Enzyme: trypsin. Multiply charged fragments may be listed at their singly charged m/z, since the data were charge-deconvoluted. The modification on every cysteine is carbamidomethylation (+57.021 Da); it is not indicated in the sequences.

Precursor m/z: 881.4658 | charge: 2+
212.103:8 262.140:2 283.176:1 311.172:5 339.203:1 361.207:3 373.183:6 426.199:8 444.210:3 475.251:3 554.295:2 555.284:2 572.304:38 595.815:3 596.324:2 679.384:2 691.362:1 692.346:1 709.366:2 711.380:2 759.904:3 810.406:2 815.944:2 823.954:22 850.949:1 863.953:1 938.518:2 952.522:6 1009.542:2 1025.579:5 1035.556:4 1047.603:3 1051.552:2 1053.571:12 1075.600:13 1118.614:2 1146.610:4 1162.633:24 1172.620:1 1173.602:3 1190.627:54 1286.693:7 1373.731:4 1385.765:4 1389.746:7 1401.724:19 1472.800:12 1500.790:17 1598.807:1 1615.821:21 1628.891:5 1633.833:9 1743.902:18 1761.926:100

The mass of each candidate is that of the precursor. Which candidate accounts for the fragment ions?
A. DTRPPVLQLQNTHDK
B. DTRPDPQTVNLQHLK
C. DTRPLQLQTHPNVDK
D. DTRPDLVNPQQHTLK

C, that is, DTRPLQLQTHPNVDK. Series b and y, matched ions: 6 for A, 4 for B, 18 for C and 4 for D.

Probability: 0.99
Peak identities: 262.140 is y2; 361.207 is y3; 475.251 is y4; 572.304 is y5; 709.366 is y6; 810.406 is y7; 1051.552 is y9; 1389.746 is y12; 823.954 is y14++; 373.183 is b3; 711.380 is b6; 952.522 is b8; 1053.571 is b9; 1190.627 is b10; 595.815 is b10++; 1401.724 is b12; 1500.790 is b13; 1615.821 is b14; 554.295 is y5-H2O; 1628.891 is y14-H2O; 1035.556 is b9-H2O; 1172.620 is b10-H2O; 1173.602 is b10-NH3; 1025.579 is a9; 1162.633 is a10; 1373.731 is a12; 1472.800 is a13; 1761.926 is parent; 212.103 is internal-PN; 311.172 is internal-PNV; 339.203 is internal-PLQ; 426.199 is internal-PNVD